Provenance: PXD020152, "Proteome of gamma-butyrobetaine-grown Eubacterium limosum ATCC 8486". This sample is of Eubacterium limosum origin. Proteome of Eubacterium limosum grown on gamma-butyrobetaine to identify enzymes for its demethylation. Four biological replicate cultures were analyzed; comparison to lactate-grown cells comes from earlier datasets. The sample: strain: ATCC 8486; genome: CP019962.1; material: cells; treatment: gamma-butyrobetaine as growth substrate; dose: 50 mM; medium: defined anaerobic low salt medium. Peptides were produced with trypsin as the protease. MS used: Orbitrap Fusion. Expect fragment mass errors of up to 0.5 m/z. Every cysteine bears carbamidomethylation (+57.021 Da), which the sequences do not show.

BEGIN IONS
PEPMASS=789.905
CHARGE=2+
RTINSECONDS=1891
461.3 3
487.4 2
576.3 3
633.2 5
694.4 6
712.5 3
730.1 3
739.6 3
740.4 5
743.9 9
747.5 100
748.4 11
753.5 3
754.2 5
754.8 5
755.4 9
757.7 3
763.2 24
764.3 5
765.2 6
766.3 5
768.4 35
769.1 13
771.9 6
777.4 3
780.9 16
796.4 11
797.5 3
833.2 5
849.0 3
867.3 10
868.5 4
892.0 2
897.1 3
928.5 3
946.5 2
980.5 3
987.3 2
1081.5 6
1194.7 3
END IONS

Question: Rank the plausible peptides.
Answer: VGDILTIAYGDGEQK, 99%

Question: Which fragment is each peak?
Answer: y4 = 461.3, y5 = 576.3, y6 = 633.2, y7 = 796.4, y8 = 867.3, y9 = 980.5, y10 = 1081.5, y11 = 1194.7, y14++ = 740.4, b7 = 712.5, b9 = 946.5, b7-H2O = 694.4, b9-H2O = 928.5, a8 = 755.4, parent-H2O++ = 780.9, y7 iso1 = 797.5, y8 iso1 = 868.5

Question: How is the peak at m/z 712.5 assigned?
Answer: What appears at m/z 712.5 is b7, namely the first 7 residues (VGDILTI), charge 1+.

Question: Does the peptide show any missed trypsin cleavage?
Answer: None were missed.

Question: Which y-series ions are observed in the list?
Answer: y4, y5, y6, y7, y8, y9, y10, y11 and y14.

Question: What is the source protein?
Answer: RQC P-site tRNA stabilizing factor (rqcP, A0AAC9W2Q5), residues 43 to 57 (other genes whose proteins hold it: 1).